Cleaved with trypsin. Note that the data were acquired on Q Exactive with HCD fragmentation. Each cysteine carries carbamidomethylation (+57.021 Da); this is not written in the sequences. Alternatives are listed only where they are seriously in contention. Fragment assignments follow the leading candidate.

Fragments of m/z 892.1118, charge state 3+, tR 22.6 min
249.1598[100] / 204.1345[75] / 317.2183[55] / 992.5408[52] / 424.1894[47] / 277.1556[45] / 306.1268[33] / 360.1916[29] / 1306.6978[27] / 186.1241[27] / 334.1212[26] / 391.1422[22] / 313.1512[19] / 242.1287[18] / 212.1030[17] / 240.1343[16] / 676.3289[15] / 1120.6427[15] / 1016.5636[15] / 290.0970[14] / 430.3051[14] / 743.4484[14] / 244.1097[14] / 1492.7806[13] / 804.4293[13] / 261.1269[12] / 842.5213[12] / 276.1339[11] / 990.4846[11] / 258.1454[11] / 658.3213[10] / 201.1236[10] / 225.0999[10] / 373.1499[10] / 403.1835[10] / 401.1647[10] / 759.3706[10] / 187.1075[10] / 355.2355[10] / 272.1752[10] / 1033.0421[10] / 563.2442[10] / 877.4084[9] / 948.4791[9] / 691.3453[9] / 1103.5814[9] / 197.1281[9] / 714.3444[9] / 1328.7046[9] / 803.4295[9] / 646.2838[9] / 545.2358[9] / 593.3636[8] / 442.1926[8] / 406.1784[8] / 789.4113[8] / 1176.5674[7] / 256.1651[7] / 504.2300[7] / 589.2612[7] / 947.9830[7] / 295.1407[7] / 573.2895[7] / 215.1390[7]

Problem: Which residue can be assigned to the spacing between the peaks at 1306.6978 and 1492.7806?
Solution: The two peaks differ by 186.0828; this matches tryptophan (W), residue mass 186.0793.

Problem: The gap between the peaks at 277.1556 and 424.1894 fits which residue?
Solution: For a gap of 147.0338, the match is methionine (M) with oxidation, with residue mass 147.0354.

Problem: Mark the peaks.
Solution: a2 (249.16) | y2 (204.13) | y3 (317.22) | y9 (992.54) | b3 (424.19) | b2 (277.16) | internal-M[+15.9949]W-CO (306.13) | b3-CH4SO (360.19) | y12 (1306.70) | y2-H2O (186.12) | internal-M[+15.9949]W (334.12) | internal-M[+15.9949]WG (391.14) | internal-PNT (313.15) | internal-PN (212.10) | internal-EK-H2O (240.13) | internal-PNTSYI (676.33) | y10 (1120.64) | internal-SSD (290.10) | y4 (430.31) | internal-WG (244.11) | y13 (1492.78) | internal-LM[+15.9949] (261.13) | internal-EK (258.15) | internal-LS (201.12) | internal-WGE (373.15) | internal-LSSD (403.18) | y2-NH3 (187.11) | y19++ (1033.04) | internal-PNTSY (563.24) | y17++ 13C (948.48) | y14++ (803.43) | y5 (593.36) | b3-H2O (406.18) | internal-LM[+15.9949]WG (504.23) | y17++ (947.98) | internal-PNT-H2O (295.14)

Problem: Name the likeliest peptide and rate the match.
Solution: YLM[+15.9949]WGLSSDLWGEKPNTSYIIGK (very high, 99%)

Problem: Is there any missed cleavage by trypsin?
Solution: No, none.

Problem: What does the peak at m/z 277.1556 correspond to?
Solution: That peak, m/z 277.1556, is b2: the first 2 residues (YL), charge 1+.